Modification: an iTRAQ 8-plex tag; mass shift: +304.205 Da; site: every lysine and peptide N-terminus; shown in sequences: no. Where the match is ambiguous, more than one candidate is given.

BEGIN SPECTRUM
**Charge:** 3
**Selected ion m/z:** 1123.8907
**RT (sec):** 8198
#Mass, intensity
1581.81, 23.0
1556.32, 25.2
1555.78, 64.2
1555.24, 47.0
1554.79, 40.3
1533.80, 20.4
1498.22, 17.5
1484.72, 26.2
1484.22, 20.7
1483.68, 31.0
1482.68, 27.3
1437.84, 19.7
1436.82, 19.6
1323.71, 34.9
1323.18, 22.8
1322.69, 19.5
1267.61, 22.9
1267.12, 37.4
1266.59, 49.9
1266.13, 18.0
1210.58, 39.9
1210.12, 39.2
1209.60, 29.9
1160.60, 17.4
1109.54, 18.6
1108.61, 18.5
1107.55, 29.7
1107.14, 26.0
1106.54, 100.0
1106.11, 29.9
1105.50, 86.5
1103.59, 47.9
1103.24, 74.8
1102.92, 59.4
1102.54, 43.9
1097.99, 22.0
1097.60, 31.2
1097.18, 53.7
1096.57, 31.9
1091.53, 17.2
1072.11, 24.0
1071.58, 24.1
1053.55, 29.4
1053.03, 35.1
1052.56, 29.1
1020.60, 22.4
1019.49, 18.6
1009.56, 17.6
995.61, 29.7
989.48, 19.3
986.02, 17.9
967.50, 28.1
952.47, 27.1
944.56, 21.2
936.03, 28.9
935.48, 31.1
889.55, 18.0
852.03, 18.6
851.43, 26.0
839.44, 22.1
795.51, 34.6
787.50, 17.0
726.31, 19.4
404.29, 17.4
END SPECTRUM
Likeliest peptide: VLYDAEISQIHQSVTDTNVILSM(+15.99)DN(+0.98)SR
Est. probability: 98%
Mods: oxidation on M23 and deamidation on N25
Chemical formula: C136[13C]7H233N38[15N]O52S
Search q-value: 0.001
Residues the ladder does not order: L2-D4, A5-E6, I7-Q9, T15-D16, N18-V19, S22-N25, S26-R27
Annotation:
404.29	b1
726.31	y6
787.50	b11^2+
795.51	b4
839.44	y7
851.43	b12^2+
935.48	b14-H2O^2+ or y8-NH3
944.56	b14^2+
952.47	y8
967.50	y17^2+ or a6
986.02	b15-H2O^2+
995.61	b6
1053.03	b16^2+
1103.24	b17^2+
1210.12	b19^2+
1266.13	b20^2+
1266.59	y11
1323.18	b21^2+
1323.71	b9
1436.82	b10
1437.84	b10 13C
1482.68	y13
1483.68	y26^2+
1555.24	b25^2+
1555.78	b11-H2O
1581.81	y14

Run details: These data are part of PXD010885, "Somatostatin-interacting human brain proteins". The biological material was derived from Homo sapiens. Sample details: material: brain frontal lobe extract; clinical group: non-dementia postmortem; extract: streptavidin affinity capture eluate with biotinylated somatostatin peptide baits; mixed baits: SST28, SST14, SST14Δ7–10 control. Protein cleavage by trypsin. Spectra from Orbitrap Fusion ETD, fragmentation method CID. Expect fragment mass errors of up to 0.5 m/z.